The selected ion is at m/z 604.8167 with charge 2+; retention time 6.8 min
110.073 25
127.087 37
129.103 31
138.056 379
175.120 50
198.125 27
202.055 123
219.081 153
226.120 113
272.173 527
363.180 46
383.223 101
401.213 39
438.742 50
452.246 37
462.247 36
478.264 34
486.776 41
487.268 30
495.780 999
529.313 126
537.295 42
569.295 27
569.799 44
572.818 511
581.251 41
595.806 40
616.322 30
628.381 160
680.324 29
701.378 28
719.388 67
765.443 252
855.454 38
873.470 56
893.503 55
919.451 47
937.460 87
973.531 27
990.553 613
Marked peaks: 110.073 (immonium H) | 175.120 (y_1) | 198.125 (int PQ-CO) | 219.081 (b_2) | 226.120 (int PQ) | 272.173 (y_2) | 363.180 (int PQH) | 383.223 (y_6++) | 401.213 (y_3) | 438.742 (y_7-NH3++) | 462.247 (int PQHV) | 486.776 (y_8-H2O++) | 487.268 (y_8-NH3++) | 495.780 (y_8++) | 529.313 (y_4) | 537.295 (y_9-CH4SO++) | 569.295 (y_9++) | 572.818 (p-CH4SO++) | 581.251 (b_5) | 595.806 (p-H2O++) | 616.322 (b_6-CH4SO) | 628.381 (y_5) | 680.324 (b_6) | 719.388 (int PQHVKE) | 765.443 (y_6) | 893.503 (y_7) | 919.451 (b_8-H2O) | 937.460 (b_8) | 973.531 (y_8-NH3) | 990.553 (y_8)
Best match: AM[Oxidation]PQHVKEPR
Confidence: confident
Runners-up: -
Mods: oxidation on M2
Theoretical neutral mass: 1207.6132 Da
Mass error: +4.7 ppm
Intensity explained: 84%
Backbone bonds with an ion: 9 of 9
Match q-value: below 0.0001
Residues whose order the peaks leave open: none

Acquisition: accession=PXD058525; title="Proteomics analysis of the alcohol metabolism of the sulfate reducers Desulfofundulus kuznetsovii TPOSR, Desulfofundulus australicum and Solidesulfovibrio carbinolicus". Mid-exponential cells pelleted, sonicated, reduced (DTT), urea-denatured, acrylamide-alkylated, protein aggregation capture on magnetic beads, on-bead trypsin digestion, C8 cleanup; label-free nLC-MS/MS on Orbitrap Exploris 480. The digesting enzyme was trypsin. The instrument was Orbitrap Exploris 480, and the fragmentation method was HCD.